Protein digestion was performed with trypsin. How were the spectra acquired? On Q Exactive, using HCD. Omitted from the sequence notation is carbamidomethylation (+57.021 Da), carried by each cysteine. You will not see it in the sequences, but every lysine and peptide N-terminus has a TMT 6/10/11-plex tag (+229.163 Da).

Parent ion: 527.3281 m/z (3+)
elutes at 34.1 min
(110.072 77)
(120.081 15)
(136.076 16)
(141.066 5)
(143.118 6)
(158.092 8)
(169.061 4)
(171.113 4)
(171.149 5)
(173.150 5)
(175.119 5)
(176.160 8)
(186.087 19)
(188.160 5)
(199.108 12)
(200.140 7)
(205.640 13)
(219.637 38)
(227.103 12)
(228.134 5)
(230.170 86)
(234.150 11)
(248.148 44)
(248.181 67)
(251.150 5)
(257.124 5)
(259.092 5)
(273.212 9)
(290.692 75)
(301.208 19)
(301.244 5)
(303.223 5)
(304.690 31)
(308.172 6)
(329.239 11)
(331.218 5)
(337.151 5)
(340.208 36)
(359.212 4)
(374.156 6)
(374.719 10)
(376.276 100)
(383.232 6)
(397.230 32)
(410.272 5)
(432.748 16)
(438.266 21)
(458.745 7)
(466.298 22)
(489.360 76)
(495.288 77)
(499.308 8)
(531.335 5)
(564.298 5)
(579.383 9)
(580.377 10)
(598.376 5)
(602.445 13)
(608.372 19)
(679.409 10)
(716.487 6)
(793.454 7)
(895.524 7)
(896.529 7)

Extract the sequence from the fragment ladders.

The precursor sits at m/z 527.3281 with charge 3+, so the neutral mass is 1578.962 Da.

Start at 19.018 (water plus a proton) and follow the y series from the C-terminus:
y1 376.276: +357.258 = K(+229.16)
y2 489.360: +113.084 = L/I
y3 602.445: +113.085 = L/I
y4 716.487: +114.042 = N
Last y -> MH+ (whole peptide): 863.48 = residues left unassigned

b ladder from the N-terminus, baseline proton = 1.007:
b1 301.208: +300.201 = A with the terminal +229.16
b2 438.266: +137.058 = H
b3 495.288: +57.022 = G
b4 608.372: +113.084 = L/I
b5 679.409: +71.037 = A
b6 793.454: +114.045 = N

The complement of y 716.487 lies 71.04 from b 793.454: A

Match = AHGIANANIIK, mass (calc.) = 1578.961 Da. The mass differences alone cannot distinguish L from I.

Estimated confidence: near certain, 99%
Marked peaks: 110.072 (imm(H)), 143.118 (int. GI-CO), 158.092 (int. AN-CO), 171.113 (int. GI), 186.087 (int. AN), 200.140 (int. NI-CO), 219.637 (b2++), 228.134 (int. NI), 230.170 (tag ion), 248.148 (b3++), 257.124 (int. ANA), 273.212 (a1+), 301.208 (b1+), 304.690 (b4++), 308.172 (int. HGI), 340.208 (b5++), 376.276 (y1+), 397.230 (b6++), 410.272 (a2+), 432.748 (b7++), 438.266 (b2+), 489.360 (y2+), 495.288 (b3+), 580.377 (a4+), 602.445 (y3+), 608.372 (b4+), 679.409 (b5+), 716.487 (y4+), 793.454 (b6+)